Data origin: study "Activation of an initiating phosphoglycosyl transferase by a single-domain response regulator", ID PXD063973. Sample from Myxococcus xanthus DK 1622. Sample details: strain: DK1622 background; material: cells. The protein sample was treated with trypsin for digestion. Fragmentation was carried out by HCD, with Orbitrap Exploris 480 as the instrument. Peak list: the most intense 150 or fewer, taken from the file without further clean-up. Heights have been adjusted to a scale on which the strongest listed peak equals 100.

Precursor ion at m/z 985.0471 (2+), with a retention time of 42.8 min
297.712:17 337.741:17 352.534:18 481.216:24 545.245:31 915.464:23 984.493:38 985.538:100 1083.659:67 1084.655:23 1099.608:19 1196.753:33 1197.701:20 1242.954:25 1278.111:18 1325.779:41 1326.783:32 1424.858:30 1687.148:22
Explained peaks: 545.245 is b5, 1083.659 is y10, 1084.655 is y10 iso1, 1196.753 is y11, 1325.779 is y12, 1326.783 is y12 iso1, 1424.858 is y13
Match: VGDC(+57.02)LVELGLLQEAALLR
Estimated confidence: 60%
Measured neutral mass: 1968.080 Da